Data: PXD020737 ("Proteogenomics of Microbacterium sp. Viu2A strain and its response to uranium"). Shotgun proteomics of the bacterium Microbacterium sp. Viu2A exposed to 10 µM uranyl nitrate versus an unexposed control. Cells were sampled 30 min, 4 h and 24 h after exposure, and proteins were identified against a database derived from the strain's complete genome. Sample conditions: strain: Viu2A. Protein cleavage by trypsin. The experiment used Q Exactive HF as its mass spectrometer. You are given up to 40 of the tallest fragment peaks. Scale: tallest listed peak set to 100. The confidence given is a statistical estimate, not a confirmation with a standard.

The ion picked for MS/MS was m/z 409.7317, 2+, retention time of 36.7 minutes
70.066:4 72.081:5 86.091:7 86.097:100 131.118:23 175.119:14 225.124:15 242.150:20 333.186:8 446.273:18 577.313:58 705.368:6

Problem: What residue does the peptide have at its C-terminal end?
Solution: R (arginine).

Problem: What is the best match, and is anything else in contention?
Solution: IQMLASR
Probability correct: 0.99

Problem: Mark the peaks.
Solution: y1 at 175.119, y3 at 333.186, y4 at 446.273, y5 at 577.313, y6 at 705.368, b2 at 242.150, b2-17 at 225.124, L/I immonium at 86.097

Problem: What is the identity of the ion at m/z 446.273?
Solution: m/z 446.273 represents y4, namely the last 4 residues (LASR), charge 1+.

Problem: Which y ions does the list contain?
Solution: y1, y3, y4, y5 and y6.